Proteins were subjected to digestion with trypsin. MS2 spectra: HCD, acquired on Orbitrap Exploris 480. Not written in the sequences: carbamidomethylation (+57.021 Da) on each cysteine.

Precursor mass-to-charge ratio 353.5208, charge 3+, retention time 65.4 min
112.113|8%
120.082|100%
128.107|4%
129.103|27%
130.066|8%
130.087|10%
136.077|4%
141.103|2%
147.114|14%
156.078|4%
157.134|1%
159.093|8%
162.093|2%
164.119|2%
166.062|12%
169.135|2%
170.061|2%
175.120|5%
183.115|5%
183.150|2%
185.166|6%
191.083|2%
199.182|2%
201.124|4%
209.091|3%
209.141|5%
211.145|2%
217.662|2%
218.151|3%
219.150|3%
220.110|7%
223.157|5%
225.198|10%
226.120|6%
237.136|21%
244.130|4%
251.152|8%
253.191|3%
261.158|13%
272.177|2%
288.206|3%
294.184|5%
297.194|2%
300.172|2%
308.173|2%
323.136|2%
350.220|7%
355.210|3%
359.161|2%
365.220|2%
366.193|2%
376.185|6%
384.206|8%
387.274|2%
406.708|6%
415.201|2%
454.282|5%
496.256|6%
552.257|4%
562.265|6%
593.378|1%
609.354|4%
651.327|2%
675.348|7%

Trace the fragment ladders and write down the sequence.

The uncharged mass of the precursor at m/z 353.5208 (3+) is 1057.541 Da.

y series, C-terminal residue first, counted from water plus a proton (19.018):
y1 147.114: +128.096 = K
y2 261.158: +114.044 = N
y3 376.185: +115.027 = D
y4 562.265: +186.080 = W
y5 675.348: +113.083 = L/I
From the final y ion to the full peptide (MH+): 383.20 = a gap, not read here

These singly charged ions give only part of the sequence: [383.20]LWDNK. L = Leu or Ile.

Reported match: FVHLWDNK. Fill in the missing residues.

Gap 383.20 -> FVH (383.196)
Total: 1057.535 Da calculated, 1057.541 Da from the precursor.

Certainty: 99%
Peak identities: 120.08 -> Imm-F, 129.10 -> y1-H2O, 237.14 -> internal VH, 147.11 -> y1, 261.16 -> y2, 130.09 -> y1-NH3, 159.09 -> Imm-W, 384.21 -> b3, 251.15 -> internal HL, 675.35 -> y5, 350.22 -> internal VHL, 376.19 -> y3, 562.27 -> y4, 406.71 -> y6++, 209.14 -> internal VH-CO, 223.16 -> internal HL-CO, 244.13 -> y2-NH3, 552.26 -> internal HLWD, 219.15 -> a2, 366.19 -> b3-H2O, 415.20 -> internal LWD, 300.17 -> internal LW, 272.18 -> internal LW-CO, 359.16 -> y3-NH3